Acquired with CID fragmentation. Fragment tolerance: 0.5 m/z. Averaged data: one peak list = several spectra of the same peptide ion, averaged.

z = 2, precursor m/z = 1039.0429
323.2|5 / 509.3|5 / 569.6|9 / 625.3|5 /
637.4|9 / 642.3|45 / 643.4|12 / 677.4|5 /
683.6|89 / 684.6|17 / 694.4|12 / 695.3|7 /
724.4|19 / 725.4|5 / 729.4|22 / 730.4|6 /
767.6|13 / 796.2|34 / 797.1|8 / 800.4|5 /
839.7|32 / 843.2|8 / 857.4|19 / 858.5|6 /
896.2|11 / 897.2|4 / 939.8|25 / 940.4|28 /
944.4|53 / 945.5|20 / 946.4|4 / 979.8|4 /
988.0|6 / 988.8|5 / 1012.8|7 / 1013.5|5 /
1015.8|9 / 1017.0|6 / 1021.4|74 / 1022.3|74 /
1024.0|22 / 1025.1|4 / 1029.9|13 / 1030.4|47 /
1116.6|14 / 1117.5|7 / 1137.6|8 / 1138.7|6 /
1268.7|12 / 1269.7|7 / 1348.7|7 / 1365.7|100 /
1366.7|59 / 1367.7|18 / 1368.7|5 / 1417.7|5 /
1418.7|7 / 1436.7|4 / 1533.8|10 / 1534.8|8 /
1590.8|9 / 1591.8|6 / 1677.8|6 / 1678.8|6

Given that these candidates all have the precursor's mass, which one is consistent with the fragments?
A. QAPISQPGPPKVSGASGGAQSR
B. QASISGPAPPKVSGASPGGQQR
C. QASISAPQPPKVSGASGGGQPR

QASISGPAPPKVSGASPGGQQR, listed as B.

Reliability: 0.99
Ion assignments: 1365.7 y14, 683.6 y14++, 1366.7 y14 isotope, 944.4 y10, 1030.4 p-H2O++, 642.3 y6, 796.2 y17++, 839.7 y18++, 939.8 y20++, 729.4 y7, 945.5 y10 isotope, 857.4 y9, 1116.6 b12-NH3, 767.6 y16++, 694.4 b8-H2O, 643.4 y6 isotope, 1268.7 y13, 896.2 y19++, 1533.8 y16, 1590.8 y17, 1534.8 y16 isotope, 1269.7 y13 isotope, 1117.5 b12-NH3 isotope, 858.5 y9 isotope, 1677.8 y18, 1678.8 y18 isotope, 730.4 y7 isotope, 1591.8 y17 isotope, 800.4 y8, 1417.7 b16-H2O, 625.3 y6-NH3, 1436.7 y15